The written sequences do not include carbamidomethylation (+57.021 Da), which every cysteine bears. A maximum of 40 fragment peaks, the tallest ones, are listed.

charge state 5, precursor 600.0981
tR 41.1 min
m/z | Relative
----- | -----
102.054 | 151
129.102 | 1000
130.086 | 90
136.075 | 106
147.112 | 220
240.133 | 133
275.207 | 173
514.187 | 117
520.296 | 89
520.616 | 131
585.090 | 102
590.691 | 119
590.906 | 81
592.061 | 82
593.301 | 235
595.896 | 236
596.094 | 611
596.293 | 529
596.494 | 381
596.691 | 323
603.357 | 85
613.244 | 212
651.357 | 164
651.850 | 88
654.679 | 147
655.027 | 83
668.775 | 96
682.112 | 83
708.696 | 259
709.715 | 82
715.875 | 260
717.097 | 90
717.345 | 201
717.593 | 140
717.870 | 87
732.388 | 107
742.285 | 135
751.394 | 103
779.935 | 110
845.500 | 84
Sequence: [Acetyl]-TEDEVEKYSESVKEAQEKLEQAEKK (fairly confident, 90%)
Modified residues: acetylation on the N-terminus; Chemical formula: C127H206N32O51; Monoisotopic mass: 2995.4510 Da; Cleavages seen: 7 of 24; Observed mass: 2995.454 Da
Ions assigned: {"y1": 147.112, "y2": 275.207, "y6": 732.388, "y11 2+": 651.357, "y12 2+": 715.875, "y18 3+": 708.696, "y19 3+": 751.394, "y1-H2O": 129.102, "y1-NH3": 130.086, "precursor-H2O 5+": 596.494, "precursor-NH3 5+": 596.691, "imm(E)": 102.054, "imm(Y)": 136.075}

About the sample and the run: organism=Homo sapiens. Precursor fragmentation: HCD.